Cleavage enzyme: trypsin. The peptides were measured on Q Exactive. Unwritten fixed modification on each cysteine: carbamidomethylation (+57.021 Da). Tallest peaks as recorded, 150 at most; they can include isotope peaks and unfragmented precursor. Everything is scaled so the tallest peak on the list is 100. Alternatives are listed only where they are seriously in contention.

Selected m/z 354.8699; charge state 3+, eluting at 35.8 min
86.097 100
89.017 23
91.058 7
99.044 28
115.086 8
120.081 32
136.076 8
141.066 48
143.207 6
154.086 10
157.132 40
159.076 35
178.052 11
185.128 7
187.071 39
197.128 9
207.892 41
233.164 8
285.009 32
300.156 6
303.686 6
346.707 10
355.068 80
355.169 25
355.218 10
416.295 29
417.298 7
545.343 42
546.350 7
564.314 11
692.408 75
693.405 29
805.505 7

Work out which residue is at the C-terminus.
Lysine [K].

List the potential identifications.
ADALFEIRK - 0.99

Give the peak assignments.
y3 +IRK 416.295
y4 +E 545.343
y5 +F 692.408
y5++ 346.707
y6 +L 805.505
b2 +AD 187.071
a2 159.076
int(AL-CO) 157.132
int(AL) 185.128
int(DAL) 300.156
immonium L/I 86.097
immonium F 120.081
y3 isotope 417.298
y4 isotope 546.350
y5 isotope 693.405

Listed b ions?
b2.

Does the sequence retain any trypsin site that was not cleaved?
The missed-cleavage count is 1, with no cut after R8.

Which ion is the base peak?
m/z 86.097 is immonium L/I: the immonium ion of leucine or isoleucine.